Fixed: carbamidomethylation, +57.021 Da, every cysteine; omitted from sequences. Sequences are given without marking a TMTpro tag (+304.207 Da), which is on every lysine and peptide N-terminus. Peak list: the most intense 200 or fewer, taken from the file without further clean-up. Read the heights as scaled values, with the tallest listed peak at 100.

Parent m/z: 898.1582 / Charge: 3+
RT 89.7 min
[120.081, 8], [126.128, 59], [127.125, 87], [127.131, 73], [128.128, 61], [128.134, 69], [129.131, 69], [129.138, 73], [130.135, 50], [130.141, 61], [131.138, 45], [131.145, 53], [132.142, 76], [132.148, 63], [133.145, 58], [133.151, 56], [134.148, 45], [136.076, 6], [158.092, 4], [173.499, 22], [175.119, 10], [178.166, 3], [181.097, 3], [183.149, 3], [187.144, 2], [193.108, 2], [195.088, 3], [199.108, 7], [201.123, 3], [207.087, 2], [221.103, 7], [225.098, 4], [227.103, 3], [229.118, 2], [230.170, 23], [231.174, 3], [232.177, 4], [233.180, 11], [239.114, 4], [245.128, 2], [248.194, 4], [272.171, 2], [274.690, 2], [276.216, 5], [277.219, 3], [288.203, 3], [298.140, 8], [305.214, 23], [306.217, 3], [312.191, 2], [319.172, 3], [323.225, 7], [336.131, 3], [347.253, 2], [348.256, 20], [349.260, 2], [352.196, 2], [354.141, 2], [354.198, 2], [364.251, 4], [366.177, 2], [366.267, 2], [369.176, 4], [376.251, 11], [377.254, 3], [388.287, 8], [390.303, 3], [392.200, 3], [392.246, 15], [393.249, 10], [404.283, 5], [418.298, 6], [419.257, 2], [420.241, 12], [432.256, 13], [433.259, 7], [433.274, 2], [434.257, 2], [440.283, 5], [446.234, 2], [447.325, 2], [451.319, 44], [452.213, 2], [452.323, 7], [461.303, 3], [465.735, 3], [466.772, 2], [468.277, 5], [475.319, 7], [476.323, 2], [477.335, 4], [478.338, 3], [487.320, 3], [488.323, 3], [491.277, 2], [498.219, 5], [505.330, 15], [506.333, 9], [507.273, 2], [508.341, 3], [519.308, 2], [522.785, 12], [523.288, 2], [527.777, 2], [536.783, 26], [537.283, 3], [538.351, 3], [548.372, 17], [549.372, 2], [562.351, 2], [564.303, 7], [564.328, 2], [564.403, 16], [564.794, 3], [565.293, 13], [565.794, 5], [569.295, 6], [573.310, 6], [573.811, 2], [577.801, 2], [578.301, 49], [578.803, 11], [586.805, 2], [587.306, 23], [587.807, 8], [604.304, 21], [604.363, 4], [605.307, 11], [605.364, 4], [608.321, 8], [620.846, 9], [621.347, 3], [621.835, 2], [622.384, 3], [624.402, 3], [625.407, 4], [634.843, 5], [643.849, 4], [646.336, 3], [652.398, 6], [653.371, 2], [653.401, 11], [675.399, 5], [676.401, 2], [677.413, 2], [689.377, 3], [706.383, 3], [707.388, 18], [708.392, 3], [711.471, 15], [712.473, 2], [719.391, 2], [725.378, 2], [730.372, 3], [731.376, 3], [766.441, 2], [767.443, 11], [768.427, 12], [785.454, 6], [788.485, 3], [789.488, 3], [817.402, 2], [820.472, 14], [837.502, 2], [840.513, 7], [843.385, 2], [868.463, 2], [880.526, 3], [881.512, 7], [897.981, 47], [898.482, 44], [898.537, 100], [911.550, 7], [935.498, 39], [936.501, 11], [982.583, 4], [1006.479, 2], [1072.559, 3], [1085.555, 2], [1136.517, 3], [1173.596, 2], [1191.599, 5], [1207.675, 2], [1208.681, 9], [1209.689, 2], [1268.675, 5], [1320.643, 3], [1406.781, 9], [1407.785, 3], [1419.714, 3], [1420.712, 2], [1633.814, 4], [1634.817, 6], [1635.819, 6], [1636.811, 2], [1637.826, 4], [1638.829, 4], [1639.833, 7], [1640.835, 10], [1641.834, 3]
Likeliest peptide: DSTVIDHTLPTPEAAEFLK, probability 99%
Modifications: only the fixed ones; Chemical formula: C109[13C]14H196N24[15N]4O38; Theoretical neutral mass: 2691.4616 Da; Mass error: -3.3 ppm; Share of listed intensity explained: 63%; Stretches of unproven order: P10-T11, P12-E13
Fragment assignments: 120.081 is imm. F, 126.128 is reporter, 127.125 is reporter, 127.131 is reporter, 128.128 is reporter, 128.134 is reporter, 129.131 is reporter, 129.138 is reporter, 130.135 is reporter, 130.141 is reporter, 131.138 is reporter, 131.145 is reporter, 132.142 is reporter, 132.148 is reporter, 133.145 is reporter, 133.151 is reporter, 134.148 is reporter, 298.140 is internal PEA, 305.214 is intact tag, 306.217 is intact tag isotope, 312.191 is internal TLP, 336.131 is internal DHT-H2O, 352.196 is internal HTL, 354.141 is internal DHT, 366.177 is internal IDH, 369.176 is internal PEAA, 392.246 is a(1), 420.241 is b(1), 451.319 is y(1), 452.323 is y(1) isotope, 498.219 is internal PEAAE, 507.273 is b(2), 527.777 is b(7)-H2O²⁺, 536.783 is b(7)²⁺, 537.283 is b(7)²⁺ isotope, 564.403 is y(2), 578.301 is b(8)-H2O²⁺, 578.803 is b(8)-H2O²⁺ isotope, 587.306 is b(8)²⁺, 587.807 is b(8)²⁺ isotope, 608.321 is b(3), 634.843 is b(9)-H2O²⁺, 643.849 is b(9)²⁺, 689.377 is b(4)-H2O, 707.388 is b(4), 708.392 is b(4) isotope, 711.471 is y(3), 712.473 is y(3) isotope, 820.472 is b(5), 840.513 is y(4), 911.550 is y(5), 935.498 is b(6), 936.501 is b(6) isotope, 982.583 is y(6), 1072.559 is b(7), 1173.596 is b(8), 1208.681 is y(8), 1209.689 is y(8) isotope, 1268.675 is b(9)-H2O, 1406.781 is y(10), 1407.785 is y(10) isotope

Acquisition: The sample was taken from Rattus norvegicus. Sample details: material: whole brain. Proteolysis was carried out with trypsin. MS2 spectra: HCD, acquired on Orbitrap Fusion.